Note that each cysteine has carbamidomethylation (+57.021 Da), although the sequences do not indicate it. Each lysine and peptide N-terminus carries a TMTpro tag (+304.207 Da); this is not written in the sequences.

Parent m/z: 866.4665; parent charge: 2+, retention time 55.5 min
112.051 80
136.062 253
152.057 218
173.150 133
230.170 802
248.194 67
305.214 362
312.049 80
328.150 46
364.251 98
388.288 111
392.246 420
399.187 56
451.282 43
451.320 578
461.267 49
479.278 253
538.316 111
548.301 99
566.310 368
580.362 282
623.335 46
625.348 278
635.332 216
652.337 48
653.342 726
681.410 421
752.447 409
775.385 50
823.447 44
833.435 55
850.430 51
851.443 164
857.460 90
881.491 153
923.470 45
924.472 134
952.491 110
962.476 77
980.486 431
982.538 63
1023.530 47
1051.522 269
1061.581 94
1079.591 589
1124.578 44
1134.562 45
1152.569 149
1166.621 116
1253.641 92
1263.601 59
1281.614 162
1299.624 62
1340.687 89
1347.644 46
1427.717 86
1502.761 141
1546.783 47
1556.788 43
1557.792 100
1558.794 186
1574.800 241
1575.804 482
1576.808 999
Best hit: SSSSPTEATEK (0.99)
Modified residues: only the fixed ones | Calculated monoisotopic mass: 1730.9184 Da | Precursor error: +0.1 ppm | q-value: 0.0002 | Residues the ladder does not order: none
Assigned peaks:
451.320	y1
580.362	y2
681.410	y3
752.447	y4
881.491	y5
982.538	y6
1079.591	y7
1166.621	y8
1340.687	y10
392.246	b1
479.278	b2
566.310	b3
653.342	b4
851.443	b6
980.486	b7
1051.522	b8
1152.569	b9
1281.614	b10
1061.581	y7-H2O
461.267	b2-H2O
548.301	b3-H2O
635.332	b4-H2O
833.435	b6-H2O
962.476	b7-H2O
1134.562	b9-H2O
1263.601	b10-H2O
364.251	a1
451.282	a2
538.316	a3
625.348	a4
823.447	a6
952.491	a7
1023.530	a8
1124.578	a9
857.460	parent-H2O^2
328.150	int. PTE
399.187	int. PTEA
305.214	intact tag

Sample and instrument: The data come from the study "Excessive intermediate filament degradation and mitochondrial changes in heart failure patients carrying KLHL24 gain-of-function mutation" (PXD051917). The sample originates from Homo sapiens. The proteins underwent trypsin digestion. Acquisition details: instrument Orbitrap Exploris 480, fragmentation HCD.